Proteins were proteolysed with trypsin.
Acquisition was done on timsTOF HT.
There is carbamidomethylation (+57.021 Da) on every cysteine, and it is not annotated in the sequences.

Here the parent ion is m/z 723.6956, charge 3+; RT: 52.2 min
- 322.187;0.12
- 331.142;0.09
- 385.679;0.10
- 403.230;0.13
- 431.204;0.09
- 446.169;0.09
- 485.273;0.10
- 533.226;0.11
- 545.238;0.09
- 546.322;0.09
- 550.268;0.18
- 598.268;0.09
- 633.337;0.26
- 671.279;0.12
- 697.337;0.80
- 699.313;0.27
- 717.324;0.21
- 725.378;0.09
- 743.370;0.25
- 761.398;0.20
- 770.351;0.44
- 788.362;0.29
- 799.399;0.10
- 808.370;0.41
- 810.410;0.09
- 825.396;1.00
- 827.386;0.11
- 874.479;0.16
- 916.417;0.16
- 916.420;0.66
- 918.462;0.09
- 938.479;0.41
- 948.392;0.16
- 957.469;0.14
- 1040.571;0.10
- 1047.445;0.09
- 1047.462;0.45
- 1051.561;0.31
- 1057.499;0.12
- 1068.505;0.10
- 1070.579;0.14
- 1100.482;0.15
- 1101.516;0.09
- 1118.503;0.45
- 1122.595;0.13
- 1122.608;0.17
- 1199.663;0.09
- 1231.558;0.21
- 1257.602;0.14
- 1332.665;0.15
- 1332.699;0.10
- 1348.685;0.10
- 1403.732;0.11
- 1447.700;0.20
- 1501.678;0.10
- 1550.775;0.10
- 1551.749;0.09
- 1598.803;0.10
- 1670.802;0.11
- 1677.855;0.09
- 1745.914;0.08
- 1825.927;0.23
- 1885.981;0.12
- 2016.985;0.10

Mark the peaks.
403.23 = y4, 550.27 = y5 +M[Oxidation], 697.34 = y6 +F, 825.40 = y7 +Q, 938.48 = y8 +L, 1051.56 = y9 +L, 1122.60 = y10 +A, 545.24 = b5, 717.32 = b7 +AT, 788.36 = b8 +A, 916.42 = b9 +Q, 1047.46 = b10 +M, 1118.50 = b11 +A, 633.34 = y6-64, 761.40 = y7-64, 808.37 = y7-17, 874.48 = y8-64, 598.27 = b6-18, 699.31 = b7-18, 770.35 = b8-18, 1100.48 = b11-18, 331.14 = int(AMQ), 446.17 = int(AMQD)

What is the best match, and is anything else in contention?
VAMQDATAQMALLQFM[Oxidation]QAGK, 0.99

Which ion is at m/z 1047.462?
The annotation at m/z 1047.462 is b10, which stands for the first 10 residues (VAMQDATAQM), charge 1+.

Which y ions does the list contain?
y4, y5, y6, y7, y8, y9 and y10.

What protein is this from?
Aconitate hydratase A (D1632_00970, A0A3M7LEP3), residues 64 to 83; the same sequence is also encoded elsewhere (other genes: 1).

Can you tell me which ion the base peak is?
The identity of the m/z 825.396 peak is y7: the last 7 residues (QFMQAGK), charge 1+.